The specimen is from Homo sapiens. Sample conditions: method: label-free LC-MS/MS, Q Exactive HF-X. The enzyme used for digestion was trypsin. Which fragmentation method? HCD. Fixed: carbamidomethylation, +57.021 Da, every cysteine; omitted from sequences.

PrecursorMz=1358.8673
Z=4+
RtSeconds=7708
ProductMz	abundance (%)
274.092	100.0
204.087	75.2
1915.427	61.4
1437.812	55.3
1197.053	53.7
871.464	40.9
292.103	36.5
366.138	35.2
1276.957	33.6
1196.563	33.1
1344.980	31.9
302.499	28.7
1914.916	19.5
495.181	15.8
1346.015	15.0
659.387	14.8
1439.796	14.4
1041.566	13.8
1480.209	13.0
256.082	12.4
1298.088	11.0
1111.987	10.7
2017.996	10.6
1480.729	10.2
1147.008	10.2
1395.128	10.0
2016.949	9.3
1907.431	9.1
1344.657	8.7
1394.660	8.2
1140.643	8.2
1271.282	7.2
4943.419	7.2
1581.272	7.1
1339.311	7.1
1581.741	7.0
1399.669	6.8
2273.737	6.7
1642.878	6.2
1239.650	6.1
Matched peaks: -
Peptide: unknown